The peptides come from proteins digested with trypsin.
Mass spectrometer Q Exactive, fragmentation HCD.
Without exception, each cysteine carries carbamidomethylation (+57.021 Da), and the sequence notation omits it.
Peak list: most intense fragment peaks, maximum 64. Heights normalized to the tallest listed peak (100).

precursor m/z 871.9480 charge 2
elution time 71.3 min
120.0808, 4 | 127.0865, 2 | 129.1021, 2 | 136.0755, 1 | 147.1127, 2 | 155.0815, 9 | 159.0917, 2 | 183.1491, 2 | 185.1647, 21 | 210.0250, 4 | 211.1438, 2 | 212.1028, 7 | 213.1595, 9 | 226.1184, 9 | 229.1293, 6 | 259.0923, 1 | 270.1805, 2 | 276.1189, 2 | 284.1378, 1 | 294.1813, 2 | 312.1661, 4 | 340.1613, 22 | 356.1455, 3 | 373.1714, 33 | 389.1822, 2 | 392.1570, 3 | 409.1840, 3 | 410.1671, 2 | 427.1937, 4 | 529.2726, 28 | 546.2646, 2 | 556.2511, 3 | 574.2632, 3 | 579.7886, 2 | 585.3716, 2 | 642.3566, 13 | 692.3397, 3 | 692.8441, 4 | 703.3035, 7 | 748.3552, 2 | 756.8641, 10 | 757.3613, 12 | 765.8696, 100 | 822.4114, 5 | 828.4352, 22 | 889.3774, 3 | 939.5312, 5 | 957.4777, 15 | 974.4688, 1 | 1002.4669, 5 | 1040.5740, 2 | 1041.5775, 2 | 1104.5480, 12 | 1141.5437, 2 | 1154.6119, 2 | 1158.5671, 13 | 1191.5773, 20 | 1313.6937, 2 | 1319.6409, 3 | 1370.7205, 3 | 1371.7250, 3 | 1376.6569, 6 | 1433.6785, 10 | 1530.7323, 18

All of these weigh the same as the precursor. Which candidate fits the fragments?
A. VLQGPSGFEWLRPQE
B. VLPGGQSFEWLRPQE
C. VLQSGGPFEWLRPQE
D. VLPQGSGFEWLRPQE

Option: B; peptide: VLPGGQSFEWLRPQE. Matched b and y ions: 12 for A, 16 for B, 12 for C and 13 for D.

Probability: 0.99
Marked peaks: 765.8696 (y13(2+)), 373.1714 (y3), 529.2726 (y4), 828.4352 (y6), 340.1613 (internal PGGQ), 185.1647 (a2), 1191.5773 (y9), 1530.7323 (y13), 957.4777 (y7), 642.3566 (y5), 1104.5480 (y8), 757.3613 (y13-NH3(2+)), 756.8641 (y13-H2O(2+)), 1433.6785 (y12), 213.1595 (b2), 155.0815 (internal PG), 226.1184 (internal PQ), 212.1028 (internal PGG), 1376.6569 (y11), 822.4114 (y14(2+)), 427.1937 (internal PGGQS), 120.0808 (imm. F), 1371.7250 (b12 isotope), 356.1455 (y3-NH3), 1370.7205 (b12), 1319.6409 (y10), 574.2632 (internal PGGQSF), 159.0917 (imm. W), 127.0865 (internal PG-CO), 183.1491 (internal LP-CO), 211.1438 (internal LP), 276.1189 (y2), 259.0923 (y2-NH3)